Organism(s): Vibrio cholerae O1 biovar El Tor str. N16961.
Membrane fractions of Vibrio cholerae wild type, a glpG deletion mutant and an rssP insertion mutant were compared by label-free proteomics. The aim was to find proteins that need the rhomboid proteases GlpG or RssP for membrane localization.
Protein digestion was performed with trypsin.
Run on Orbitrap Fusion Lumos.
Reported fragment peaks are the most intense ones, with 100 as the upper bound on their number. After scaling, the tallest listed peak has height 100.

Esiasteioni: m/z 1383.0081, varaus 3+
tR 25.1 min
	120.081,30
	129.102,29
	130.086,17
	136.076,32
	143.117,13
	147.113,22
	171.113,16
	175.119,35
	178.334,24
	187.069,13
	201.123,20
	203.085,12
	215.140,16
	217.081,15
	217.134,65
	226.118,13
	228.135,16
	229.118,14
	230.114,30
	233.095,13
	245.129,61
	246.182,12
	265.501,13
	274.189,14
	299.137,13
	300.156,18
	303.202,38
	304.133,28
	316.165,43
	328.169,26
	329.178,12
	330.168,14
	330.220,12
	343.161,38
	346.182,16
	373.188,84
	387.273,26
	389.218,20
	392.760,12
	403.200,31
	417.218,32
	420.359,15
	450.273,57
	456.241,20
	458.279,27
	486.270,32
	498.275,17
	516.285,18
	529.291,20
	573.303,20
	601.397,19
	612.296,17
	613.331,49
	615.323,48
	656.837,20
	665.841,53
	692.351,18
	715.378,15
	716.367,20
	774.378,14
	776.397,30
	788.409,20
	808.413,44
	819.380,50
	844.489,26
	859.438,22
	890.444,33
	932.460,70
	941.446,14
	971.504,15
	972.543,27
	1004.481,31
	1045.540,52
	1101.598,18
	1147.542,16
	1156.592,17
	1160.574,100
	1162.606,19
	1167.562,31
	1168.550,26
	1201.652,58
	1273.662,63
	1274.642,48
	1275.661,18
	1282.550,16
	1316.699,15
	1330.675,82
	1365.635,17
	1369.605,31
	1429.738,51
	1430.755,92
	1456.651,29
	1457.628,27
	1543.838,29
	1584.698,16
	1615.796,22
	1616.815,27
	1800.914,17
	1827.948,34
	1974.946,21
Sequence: TGVNYFHIIDLGVADLVPFAGISYQSSDYNNYYFGVK (prob. 0.99)
Error: -0.6 ppm
From protein: Outer membrane protein OmpV (ompV, P06111)
Protein positions: 151-187
Protein's organism: Vibrio cholerae
Neutral mass: 4146.002 Da
Order taken from the database: T1-H7, A14-D15, L16-V17, P18-Y24
Peak labels:
ion	m/z
b10	1160.574
int PFAG	373.188
b12	1330.675
b8	932.460
b11	1273.662
y4	450.273
b12^2	665.841
b9	1045.540
b13	1429.738
b7	819.380
y5	613.331
b15^2	808.413
int PFA	316.165
int GVAD	343.161
y3	303.202
b17	1827.948
y7	890.444
Y immonium	136.076
int PFAGI	486.270
y11	1369.605
y9	1167.562
y8	1004.481
y6	776.397
F immonium	120.081
y1-H2O	129.102
y12	1456.651
y1	147.113
b15	1615.796
int PFAGIS	573.303
b12-H2O^2	656.837
int FAGI	389.218
int ADL	300.156
y1-NH3	130.086
y13	1584.698
y10	1282.550
int GVA	228.135
b13^2	715.378
y2	246.182